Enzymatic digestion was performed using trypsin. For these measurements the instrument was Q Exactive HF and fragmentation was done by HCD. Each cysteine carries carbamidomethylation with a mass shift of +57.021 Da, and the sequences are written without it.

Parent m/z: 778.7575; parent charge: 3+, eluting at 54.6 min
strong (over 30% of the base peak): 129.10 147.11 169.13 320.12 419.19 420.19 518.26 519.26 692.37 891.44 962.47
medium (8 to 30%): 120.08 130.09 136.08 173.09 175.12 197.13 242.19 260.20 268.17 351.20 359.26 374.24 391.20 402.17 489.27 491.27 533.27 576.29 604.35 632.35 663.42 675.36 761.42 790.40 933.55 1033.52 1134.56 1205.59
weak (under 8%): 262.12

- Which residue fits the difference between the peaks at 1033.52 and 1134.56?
  The gap is 101.04, which matches threonine (T), residue mass 101.05.

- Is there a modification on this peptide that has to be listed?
  Yes, the peptide has deamidation on N20.

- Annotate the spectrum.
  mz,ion
147.11,y_1
374.24,y_4
489.27,y_5
576.29,y_6
675.36,y_7
790.40,y_8
891.44,y_9
962.47,y_10
1033.52,y_11
1134.56,y_12
1205.59,y_13
242.19,b_2
933.55,b_9
129.10,y_1-H2O
130.09,y_1-NH3
692.37,y_15-H2O++
604.35,b_6-NH3
268.17,PVA internal

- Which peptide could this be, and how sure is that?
  LKPPANIAQPVATAATDVSN[Deamidated]GAVK
Chance of being right: 0.98

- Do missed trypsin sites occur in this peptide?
  Missed cleavages: none.

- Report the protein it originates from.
  Protein strawberry notch homolog 1 (Sbno1, Q689Z5), residues 167 to 190.

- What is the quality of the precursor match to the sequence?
  The computed m/z is 778.7603; the error is therefore -3.6 ppm.